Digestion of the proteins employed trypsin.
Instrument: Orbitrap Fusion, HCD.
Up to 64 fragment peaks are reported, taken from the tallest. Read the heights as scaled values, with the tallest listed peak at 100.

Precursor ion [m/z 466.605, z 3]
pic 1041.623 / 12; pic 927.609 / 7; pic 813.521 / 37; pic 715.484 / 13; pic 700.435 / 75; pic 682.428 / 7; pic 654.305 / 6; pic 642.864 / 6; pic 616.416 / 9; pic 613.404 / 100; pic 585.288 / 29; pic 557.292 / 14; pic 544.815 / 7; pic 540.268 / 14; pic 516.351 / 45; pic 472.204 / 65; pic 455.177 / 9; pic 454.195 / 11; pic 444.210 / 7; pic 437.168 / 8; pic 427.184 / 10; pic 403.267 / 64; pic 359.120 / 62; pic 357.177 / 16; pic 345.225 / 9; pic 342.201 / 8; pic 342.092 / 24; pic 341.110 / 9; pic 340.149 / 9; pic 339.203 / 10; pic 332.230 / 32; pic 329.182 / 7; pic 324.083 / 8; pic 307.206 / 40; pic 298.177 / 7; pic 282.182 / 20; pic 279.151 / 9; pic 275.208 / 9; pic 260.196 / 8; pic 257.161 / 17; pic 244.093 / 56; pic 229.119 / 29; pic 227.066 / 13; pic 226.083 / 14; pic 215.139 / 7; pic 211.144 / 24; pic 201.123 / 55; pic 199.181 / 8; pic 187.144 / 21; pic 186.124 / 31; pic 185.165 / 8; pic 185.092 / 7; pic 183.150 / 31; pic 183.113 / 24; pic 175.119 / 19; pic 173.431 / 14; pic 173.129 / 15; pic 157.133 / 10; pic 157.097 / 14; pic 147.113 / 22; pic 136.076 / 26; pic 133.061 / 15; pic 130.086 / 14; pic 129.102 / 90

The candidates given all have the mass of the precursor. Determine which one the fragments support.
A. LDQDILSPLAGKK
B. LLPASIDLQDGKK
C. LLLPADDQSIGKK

Best fit: A
Matched fragment ions of the b and y series: 15 for A, 4 for B and 4 for C.

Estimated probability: 99%
Labelled peaks:
- y1, 147.11
- y2, 275.21
- y3, 332.23
- y4, 403.27
- y5, 516.35
- y6, 613.40
- y6^2+, 307.21
- y7, 700.44
- y8, 813.52
- y10, 1041.62
- y12^2+, 642.86
- b2, 229.12
- b3, 357.18
- b4, 472.20
- b5, 585.29
- y1-H2O, 129.10
- y1-NH3, 130.09
- y7-H2O, 682.43
- b3-NH3, 340.15
- b4-H2O, 454.20
- b4-NH3, 455.18
- a2, 201.12
- a3, 329.18
- a4, 444.21
- a5, 557.29
- internal SP-CO, 157.10
- internal PL-CO, 183.15
- internal SP, 185.09
- internal GK, 186.12
- internal PL, 211.14
- internal DQ, 244.09
- internal AGK, 257.16
- internal PLA, 282.18
- internal LSP, 298.18
- internal PLAG, 339.20
- internal DIL, 342.20
- internal DQD, 359.12